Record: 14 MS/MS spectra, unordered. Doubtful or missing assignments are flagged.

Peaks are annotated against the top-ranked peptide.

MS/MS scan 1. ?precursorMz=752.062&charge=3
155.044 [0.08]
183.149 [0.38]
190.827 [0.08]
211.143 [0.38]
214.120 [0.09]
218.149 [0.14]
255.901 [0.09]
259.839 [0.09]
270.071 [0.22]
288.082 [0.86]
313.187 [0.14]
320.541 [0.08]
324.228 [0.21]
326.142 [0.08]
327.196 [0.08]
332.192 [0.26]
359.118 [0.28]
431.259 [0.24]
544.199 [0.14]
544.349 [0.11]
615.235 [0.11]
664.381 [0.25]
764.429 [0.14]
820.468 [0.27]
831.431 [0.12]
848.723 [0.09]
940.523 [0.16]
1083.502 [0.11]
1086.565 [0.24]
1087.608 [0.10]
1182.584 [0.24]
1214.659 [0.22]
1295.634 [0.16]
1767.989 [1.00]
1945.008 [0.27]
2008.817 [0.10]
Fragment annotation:
218.149  y(2) +AK
332.192  y(3) +N
431.259  y(4) +V
544.349  y(5) +I
1086.565  y(10)
1214.659  y(11) +K
664.381  y(12)^2 +L
820.468  y(15)^2 +LAQ
1767.989  y(17) +GA
288.082  b(3) +(fo)-SGD
359.118  b(4) +A
544.199  b(6) +QG
615.235  b(7) +A
155.044  b(2)-H2O
270.071  b(3)-H2O
313.187  int. LAQ
Peptide call: (fo)-SGDAQGALAQLKDAENLIVNAK (highly likely)

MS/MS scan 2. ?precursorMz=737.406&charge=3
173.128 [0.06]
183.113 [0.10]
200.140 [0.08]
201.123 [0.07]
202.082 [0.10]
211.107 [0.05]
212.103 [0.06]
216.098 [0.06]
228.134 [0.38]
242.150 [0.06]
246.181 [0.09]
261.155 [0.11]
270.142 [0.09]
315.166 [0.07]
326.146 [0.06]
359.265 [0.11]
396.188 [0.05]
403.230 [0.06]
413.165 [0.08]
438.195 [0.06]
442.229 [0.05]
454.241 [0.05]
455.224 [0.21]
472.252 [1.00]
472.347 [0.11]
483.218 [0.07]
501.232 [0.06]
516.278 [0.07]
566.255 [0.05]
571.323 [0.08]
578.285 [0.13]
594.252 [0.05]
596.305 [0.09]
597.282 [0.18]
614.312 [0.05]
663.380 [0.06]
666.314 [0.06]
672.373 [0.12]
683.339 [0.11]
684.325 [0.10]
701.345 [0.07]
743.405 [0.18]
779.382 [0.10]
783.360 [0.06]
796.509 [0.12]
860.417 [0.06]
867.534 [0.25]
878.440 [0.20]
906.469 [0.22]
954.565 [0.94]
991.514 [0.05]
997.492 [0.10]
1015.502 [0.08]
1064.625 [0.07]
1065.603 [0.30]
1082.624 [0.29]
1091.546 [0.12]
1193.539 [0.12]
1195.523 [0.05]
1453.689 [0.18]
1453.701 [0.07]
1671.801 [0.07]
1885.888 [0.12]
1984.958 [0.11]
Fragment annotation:
246.181  y(2) +VK
359.265  y(3) +L
472.347  y(4) +L
867.534  y(8)
954.565  y(9) +S
1082.624  y(10) +Q
501.232  b(5)
614.312  b(6) +L
701.345  b(7) +S
1015.502  b(10) +ISN
1064.625  y(10)-H2O
1065.603  y(10)-NH3
483.218  b(5)-H2O
596.305  b(6)-H2O
597.282  b(6)-NH3
683.339  b(7)-H2O
684.325  b(7)-NH3
997.492  b(10)-H2O
315.166  int. ISN
396.188  int. AD(-h2o)QV
Peptide call: VGNTELSISNLQSAD(-h2o)QVLLVK (highly likely)

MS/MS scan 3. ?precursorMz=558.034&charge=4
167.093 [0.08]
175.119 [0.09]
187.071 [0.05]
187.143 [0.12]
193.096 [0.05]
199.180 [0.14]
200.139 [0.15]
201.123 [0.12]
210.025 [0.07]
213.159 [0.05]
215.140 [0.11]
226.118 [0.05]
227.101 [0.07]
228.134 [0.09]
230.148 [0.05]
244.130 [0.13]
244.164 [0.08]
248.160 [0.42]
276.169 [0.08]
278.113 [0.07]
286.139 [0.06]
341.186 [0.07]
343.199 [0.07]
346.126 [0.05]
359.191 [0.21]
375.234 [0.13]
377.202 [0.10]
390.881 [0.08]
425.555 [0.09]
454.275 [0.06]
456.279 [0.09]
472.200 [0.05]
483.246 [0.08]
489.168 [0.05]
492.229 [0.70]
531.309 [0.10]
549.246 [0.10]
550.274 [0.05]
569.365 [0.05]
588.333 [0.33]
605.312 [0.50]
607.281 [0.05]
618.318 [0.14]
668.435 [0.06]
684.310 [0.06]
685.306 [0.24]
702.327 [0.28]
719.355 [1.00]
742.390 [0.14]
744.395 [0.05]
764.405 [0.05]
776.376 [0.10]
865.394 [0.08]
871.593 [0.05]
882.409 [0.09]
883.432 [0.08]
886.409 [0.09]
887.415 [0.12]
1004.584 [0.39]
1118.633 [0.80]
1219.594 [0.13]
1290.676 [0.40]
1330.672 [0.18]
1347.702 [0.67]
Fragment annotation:
248.160  y(2) +TK
377.202  y(3) +E
492.229  y(4) +D
605.312  y(5) +I
719.355  y(6) +N
882.409  y(7) +Y
684.310  y(13)^2
887.415  y(16)^2 +IVH(cam)
244.130  b(2) +KD
343.199  b(3) +V
456.279  b(4) +L
569.365  b(5) +I
668.435  b(6) +V
1004.584  b(9) +H(cam)AA
531.309  b(10)^2 +G
588.333  b(11)^2 +N
1290.676  b(12) +D
1347.702  b(13) +G
618.318  b(17)^3
230.148  y(2)-H2O
359.191  y(3)-H2O
702.327  y(6)-NH3
865.394  y(7)-NH3
226.118  b(2)-H2O
227.101  b(2)-NH3
1330.672  b(13)-NH3
200.139  int. NI-CO
213.159  int. VL
228.134  int. NI
278.113  int. YN
346.126  int. DET
472.200  int. NIDE
Peptide call: KDVLIVH(cam)AAGNDGYNIDETK (more likely than not)

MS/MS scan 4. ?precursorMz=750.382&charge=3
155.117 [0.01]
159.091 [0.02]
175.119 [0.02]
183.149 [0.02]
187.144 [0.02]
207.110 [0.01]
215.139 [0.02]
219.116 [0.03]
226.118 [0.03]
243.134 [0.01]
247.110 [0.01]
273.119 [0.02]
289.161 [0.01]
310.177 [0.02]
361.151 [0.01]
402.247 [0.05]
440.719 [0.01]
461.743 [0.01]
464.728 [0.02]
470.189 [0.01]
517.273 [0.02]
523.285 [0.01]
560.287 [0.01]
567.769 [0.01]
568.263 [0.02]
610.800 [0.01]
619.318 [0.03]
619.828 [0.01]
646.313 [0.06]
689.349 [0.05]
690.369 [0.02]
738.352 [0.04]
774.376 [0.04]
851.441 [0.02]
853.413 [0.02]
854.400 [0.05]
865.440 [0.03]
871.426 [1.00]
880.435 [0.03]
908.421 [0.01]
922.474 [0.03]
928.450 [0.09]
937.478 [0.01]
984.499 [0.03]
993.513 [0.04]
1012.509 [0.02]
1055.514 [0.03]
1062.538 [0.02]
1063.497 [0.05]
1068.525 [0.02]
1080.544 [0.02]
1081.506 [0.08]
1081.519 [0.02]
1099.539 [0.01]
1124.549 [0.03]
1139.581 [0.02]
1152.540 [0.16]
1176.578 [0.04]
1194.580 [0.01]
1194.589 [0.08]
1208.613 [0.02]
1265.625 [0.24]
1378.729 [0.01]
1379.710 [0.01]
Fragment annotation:
175.119  y(1) +R
289.161  y(2) +N
402.247  y(3) +I
517.273  y(4) +D
646.313  y(5) +E
774.376  y(6) +Q
871.426  y(7) +P
984.499  y(8) +L
1068.525  y(19)^2
738.352  b(6)
851.441  b(7) +I
922.474  b(8) +A
461.743  b(8)^2
993.513  b(9) +A
1080.544  b(10) +S
1194.589  b(11) +N
1265.625  b(12) +A
853.413  y(7)-H2O
854.400  y(7)-NH3
1062.538  b(10)-H2O
1176.578  b(11)-H2O
183.149  a(2)
226.118  int. PQ
273.119  int. ASN
470.189  int. PQED
Peptide call: IPFADH(cam)IAASNALPQEDINR (less likely) / IPFAD(cam)HIAASNALPQEDINR (less likely)
Localization is not certain.

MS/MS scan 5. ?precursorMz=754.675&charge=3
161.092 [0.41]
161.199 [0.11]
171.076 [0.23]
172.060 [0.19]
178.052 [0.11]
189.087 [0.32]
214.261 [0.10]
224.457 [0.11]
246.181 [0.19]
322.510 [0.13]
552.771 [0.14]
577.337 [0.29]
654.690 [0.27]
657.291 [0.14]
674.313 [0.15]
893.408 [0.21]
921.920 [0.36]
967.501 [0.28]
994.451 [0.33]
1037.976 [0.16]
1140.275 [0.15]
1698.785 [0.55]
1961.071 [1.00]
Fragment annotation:
246.181  y(2) +VK
577.337  y(5) +PFS
967.501  y(8) +FS(fo)Q
552.771  y(9)^2 +H
674.313  y(11)^2 +DQ
1698.785  y(14) +GFF
893.408  y(15)^2 +S
921.920  y(16)^2 +G
189.087  b(2) +TS
171.076  b(2)-H2O
161.092  a(2)
Peptide call: TSSGSGSGFFDQHFS(fo)QPFSVK (less likely)

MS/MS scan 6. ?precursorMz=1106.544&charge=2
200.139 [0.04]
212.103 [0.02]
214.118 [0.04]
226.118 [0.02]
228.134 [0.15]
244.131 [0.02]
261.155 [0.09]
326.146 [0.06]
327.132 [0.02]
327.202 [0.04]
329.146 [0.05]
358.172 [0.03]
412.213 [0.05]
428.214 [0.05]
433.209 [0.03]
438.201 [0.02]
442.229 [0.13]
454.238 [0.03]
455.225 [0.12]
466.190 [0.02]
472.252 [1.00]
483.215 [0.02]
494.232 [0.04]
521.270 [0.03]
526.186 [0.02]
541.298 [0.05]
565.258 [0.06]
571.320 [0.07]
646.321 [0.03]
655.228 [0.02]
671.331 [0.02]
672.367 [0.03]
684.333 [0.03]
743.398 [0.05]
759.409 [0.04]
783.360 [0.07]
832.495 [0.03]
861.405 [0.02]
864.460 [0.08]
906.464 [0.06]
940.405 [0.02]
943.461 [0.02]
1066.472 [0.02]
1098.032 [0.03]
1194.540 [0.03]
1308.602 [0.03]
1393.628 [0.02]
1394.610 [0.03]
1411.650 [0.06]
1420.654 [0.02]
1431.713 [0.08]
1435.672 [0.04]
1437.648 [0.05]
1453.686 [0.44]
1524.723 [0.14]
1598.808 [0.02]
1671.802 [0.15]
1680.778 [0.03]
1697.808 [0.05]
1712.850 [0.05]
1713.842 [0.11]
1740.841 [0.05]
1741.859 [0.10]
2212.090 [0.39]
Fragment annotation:
261.155  y(2) +NK
472.252  y(4) +PN
571.320  y(5) +V
672.367  y(6) +T
743.398  y(7) +A
906.464  y(8) +Y
1453.686  y(13)
1524.723  y(14) +A
1671.802  y(15) +F
943.461  y(17)^2 +DV
228.134  b(2) +IN
327.202  b(3) +V
442.229  b(4) +D
541.298  b(5) +V
759.409  b(7) +FA
1740.841  b(16)
244.131  y(2)-NH3
358.172  y(3)-NH3
454.238  y(4)-H2O
455.225  y(4)-NH3
1435.672  y(13)-H2O
671.331  b(6)-NH3
200.139  a(2)
1712.850  a(16)
1098.032  prec-NH3^2
2212.090  prec
212.103  int. PN
214.118  int. NV
226.118  int. APG
326.146  int. PNN
329.146  int. NVD
428.214  int. NVDV
433.209  int. DVFA
Peptide call: INVDVFAPGEEIYATVPNNK plus a sodium ion in place of a proton (+21.982 Da), site not determined (highly likely)

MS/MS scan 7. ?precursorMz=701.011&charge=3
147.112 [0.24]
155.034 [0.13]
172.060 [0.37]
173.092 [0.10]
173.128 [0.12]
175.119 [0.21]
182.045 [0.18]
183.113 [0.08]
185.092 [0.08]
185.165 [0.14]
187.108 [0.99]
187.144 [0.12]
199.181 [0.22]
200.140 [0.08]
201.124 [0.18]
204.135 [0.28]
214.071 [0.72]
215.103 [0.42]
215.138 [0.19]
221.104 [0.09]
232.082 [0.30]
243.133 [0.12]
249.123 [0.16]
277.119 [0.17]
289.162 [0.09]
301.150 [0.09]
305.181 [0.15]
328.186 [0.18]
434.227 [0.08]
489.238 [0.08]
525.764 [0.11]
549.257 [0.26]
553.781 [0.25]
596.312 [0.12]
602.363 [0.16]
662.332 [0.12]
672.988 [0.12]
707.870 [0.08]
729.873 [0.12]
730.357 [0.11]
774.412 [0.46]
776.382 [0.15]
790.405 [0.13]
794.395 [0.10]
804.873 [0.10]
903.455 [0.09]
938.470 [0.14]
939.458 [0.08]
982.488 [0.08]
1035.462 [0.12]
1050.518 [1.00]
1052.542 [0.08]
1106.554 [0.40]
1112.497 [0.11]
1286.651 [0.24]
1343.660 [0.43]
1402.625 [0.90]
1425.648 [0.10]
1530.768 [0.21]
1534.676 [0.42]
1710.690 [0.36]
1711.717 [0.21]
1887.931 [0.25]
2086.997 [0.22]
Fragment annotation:
204.135  y(1) +K(cam)
305.181  y(2) +T
434.227  y(3) +E
549.257  y(4) +D
662.332  y(5) +I
776.382  y(6) +N
939.458  y(7) +Y
215.103  b(2) +DV
328.186  b(3) +L
187.108  a(2)
Peptide call: DVLIVHAAGNDGYNIDETK(cam) (about even)

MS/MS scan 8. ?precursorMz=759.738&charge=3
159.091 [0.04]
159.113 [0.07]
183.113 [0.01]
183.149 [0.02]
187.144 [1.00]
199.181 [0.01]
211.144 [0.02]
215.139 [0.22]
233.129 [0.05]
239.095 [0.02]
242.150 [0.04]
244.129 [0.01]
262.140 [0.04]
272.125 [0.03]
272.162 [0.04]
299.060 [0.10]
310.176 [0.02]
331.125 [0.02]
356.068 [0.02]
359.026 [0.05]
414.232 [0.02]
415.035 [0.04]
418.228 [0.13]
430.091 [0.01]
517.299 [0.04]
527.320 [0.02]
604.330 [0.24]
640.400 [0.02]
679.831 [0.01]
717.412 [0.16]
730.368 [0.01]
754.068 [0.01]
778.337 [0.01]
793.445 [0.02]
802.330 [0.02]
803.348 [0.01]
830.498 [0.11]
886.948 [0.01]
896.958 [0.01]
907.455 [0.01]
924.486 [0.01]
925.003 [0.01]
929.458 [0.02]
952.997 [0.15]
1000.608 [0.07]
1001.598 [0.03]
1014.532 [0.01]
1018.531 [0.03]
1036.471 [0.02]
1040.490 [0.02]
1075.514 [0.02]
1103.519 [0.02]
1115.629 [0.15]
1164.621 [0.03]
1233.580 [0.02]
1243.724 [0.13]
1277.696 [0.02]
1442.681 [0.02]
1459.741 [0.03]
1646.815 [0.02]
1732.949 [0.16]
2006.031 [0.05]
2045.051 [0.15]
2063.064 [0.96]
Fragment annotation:
262.140  y(2) +DK
418.228  y(3) +K(fo)
517.299  y(4) +V
604.330  y(5) +S
717.412  y(6) +I
830.498  y(7) +L
1000.608  y(9) +GL
1115.629  y(10) +D
1243.724  y(11) +K
793.445  y(14)^2 +ENV
1732.949  y(15) +F
924.486  y(16)^2 +D
952.997  y(17)^2 +G
2006.031  y(18) +T
2063.064  y(19) +G
215.139  b(2) +TL
272.162  b(3) +G
244.129  y(2)-H2O
2045.051  y(19)-H2O
803.348  b(8)-H2O
187.144  a(2)
754.068  prec-NH3^3
272.125  int. K(fo)D
331.125  int. GTGD
414.232  int. KDGL
Peptide call: TLGTGDFENVKDGLLISVK(fo)DK (highly likely)

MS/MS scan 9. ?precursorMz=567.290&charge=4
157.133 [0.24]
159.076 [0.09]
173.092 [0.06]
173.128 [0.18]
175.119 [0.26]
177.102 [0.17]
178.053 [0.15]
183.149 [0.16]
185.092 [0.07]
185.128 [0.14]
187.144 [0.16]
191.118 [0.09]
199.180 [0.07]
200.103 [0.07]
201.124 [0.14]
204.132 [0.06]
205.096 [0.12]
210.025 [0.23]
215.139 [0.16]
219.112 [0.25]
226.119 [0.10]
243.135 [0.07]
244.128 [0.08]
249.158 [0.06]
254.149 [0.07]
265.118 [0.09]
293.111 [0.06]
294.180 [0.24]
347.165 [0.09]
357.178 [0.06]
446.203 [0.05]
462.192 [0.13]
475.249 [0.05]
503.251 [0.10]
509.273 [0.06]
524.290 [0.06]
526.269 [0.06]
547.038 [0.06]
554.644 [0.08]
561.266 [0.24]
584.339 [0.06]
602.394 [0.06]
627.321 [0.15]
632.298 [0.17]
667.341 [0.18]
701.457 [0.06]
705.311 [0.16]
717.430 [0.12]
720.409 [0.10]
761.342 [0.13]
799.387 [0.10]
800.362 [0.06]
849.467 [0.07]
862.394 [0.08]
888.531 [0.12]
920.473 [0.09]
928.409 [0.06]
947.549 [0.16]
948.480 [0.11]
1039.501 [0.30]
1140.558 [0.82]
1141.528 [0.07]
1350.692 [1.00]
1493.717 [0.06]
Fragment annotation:
175.119  y(1) +R
1039.501  y(8)
1140.558  y(9) +T
627.321  y(10)^2 +I
1350.692  y(11) +P
173.092  b(2) +AT
584.339  b(6)
667.341  y(11)-NH3^2
254.149  b(3)-H2O
446.203  int. IATC(cam)
Peptide call: ATVAQIATC(cam)PITGE(cam)AHLYHR (less likely) / ATVAQIATC(cam)PITGEAH(cam)LYHR (less likely)
Localization is not certain.

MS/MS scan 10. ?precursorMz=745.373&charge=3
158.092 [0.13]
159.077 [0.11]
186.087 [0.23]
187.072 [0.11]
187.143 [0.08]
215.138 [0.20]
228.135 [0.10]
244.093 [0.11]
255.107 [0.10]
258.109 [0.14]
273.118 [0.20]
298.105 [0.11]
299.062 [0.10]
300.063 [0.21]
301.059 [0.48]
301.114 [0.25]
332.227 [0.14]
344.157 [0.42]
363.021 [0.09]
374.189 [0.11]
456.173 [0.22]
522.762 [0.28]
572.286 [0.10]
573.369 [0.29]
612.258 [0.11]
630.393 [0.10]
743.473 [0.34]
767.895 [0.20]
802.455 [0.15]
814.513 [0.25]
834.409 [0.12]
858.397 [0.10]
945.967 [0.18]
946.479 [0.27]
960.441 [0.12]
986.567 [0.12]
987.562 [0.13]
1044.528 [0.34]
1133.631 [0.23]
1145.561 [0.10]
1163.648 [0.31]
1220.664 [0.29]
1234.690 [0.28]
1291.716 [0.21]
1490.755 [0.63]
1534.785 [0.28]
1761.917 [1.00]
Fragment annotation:
573.369  y(5)
743.473  y(7) +GI
814.513  y(8) +A
986.567  y(9) +D(cam)
1133.631  y(10) +F
1220.664  y(11) +S
1291.716  y(12) +A
1534.785  y(14) +DQ
767.895  y(14)^2
1761.917  y(17) +GAV
945.967  y(18)^2 +E
159.077  b(2) +GT
273.118  b(3) +N
344.157  b(4) +A
255.107  b(3)-H2O
456.173  b(5)-NH3
158.092  int. NA-CO
186.087  int. NA
187.072  int. EG
228.135  int. NI
244.093  int. DQ
258.109  int. AEG
301.114  int. D(cam)AG
987.562  y(9) isotope
Peptide call: GTNAEGAVDQASFD(cam)AGIANIKK (more likely than not)

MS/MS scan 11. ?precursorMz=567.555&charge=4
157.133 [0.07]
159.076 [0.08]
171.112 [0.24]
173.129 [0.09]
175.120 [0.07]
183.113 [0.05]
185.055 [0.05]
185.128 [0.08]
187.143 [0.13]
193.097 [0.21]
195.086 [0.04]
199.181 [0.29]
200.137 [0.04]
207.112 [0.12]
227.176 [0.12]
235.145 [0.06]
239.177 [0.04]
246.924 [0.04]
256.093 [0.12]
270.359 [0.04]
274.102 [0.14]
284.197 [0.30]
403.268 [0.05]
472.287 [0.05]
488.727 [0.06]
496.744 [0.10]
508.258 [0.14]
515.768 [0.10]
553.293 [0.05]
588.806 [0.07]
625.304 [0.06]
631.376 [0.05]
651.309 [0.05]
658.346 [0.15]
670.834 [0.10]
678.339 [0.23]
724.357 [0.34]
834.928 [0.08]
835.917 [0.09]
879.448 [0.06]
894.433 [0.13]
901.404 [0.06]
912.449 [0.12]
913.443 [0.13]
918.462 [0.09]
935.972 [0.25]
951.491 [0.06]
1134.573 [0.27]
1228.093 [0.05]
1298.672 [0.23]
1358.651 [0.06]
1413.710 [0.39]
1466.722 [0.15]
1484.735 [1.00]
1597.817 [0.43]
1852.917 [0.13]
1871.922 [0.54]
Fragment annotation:
403.268  y(4)
1298.672  y(12)
1413.710  y(13) +D
1484.735  y(14) +A
1597.817  y(15) +I
834.928  y(16)^2 +A
935.972  y(18)^2 +N(deam)S
171.112  b(2) +GL
284.197  b(3) +L
1466.722  y(14)-H2O
1852.917  y(18)-H2O
256.093  int. N(deam)SA-H2O
274.102  int. N(deam)SA
Peptide call: GLLIN(deam)SAIADTQANKHSEGAKK (more likely than not)

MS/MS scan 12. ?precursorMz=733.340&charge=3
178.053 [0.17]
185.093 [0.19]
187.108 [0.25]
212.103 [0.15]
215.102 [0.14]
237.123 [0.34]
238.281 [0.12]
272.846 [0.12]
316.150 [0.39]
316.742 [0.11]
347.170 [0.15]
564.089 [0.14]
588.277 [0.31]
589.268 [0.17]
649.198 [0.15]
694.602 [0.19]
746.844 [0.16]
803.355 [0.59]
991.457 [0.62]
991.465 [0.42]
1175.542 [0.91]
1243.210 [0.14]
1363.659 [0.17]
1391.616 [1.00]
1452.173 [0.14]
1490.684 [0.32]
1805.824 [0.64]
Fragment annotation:
991.465  y(8)
1175.542  y(10) +PS
588.277  y(10)^2
1391.616  y(12) +TS(fo)
1490.684  y(13) +V
803.355  y(14)^2 +D
1805.824  y(16) +TV
212.103  b(3)-H2O
185.093  int. PS
187.108  int. VD-CO
215.102  int. VD
316.150  int. TVD
Peptide call: AGTYTVDVTS(fo)PSPENC(cam)TSRK (less likely) / AGTYTVDVT(fo)SPSPENC(cam)TSRK (less likely)
Localization is not certain.

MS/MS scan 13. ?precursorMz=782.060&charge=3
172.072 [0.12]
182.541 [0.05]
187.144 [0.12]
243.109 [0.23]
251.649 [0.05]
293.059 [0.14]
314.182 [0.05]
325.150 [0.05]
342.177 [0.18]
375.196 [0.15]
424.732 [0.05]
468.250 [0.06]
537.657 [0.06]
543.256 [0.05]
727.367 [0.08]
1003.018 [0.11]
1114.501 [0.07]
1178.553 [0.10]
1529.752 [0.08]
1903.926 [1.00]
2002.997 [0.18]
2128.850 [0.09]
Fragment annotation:
375.196  y(4)
1903.926  y(19)
2002.997  y(20) +V
172.072  b(2) +GN
243.109  b(3) +A
342.177  b(4) +V
325.150  b(4)-NH3
314.182  a(4)
Peptide call: GNAVVPLTGSRN(deam)GAQGQVFDGGNK (about even) / GNAVVPLTGSRNGAQGQ(deam)VFDGGNK (less likely) / GNAVVPLTGSRNGAQ(deam)GQVFDGGNK (less likely)
Localization is not certain.

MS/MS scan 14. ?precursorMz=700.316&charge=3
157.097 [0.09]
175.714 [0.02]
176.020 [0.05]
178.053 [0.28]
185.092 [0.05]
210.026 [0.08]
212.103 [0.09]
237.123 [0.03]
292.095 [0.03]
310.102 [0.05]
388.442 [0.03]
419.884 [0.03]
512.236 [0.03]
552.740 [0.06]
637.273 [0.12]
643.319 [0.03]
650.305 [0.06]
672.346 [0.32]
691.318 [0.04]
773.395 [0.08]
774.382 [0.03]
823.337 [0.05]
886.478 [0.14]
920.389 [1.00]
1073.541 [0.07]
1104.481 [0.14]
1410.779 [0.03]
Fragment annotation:
637.273  y(5)
823.337  y(6) +E(cam)
920.389  y(7) +P
1104.481  y(9) +PS
552.740  y(9)^2
212.103  b(3)-H2O
157.097  int. SP-CO
185.092  int. SP
Peptide call: AGTYTVDVTSPSPE(cam)NC(cam)TSR (about even)

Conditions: The sample was obtained from Flavobacterium johnsoniae. The study asks which PorP/SprF-like shuttle proteins recognize Type B C-terminal domains (CTDs) of type IX secretion substrates in Flavobacterium johnsoniae. Strains producing sfGFP fused to various CTDs, or periplasmic sfGFP as a control, were cross-linked and anti-GFP pull-downs were analysed by label-free quantitative proteomics, with three biological replicates each injected three times. Cells cross-linked with DSSO, lysed in DDM, anti-GFP agarose pull-down, short SDS-PAGE stacking, in-gel trypsin digest; nanoLC C18 50 cm, Q Exactive Plus, data-dependent top-10 HCD, label-free quantification. Digested with trypsin. MS used: Q Exactive Plus. Multiply charged fragments may be listed at their singly charged m/z, since the data were charge-deconvoluted.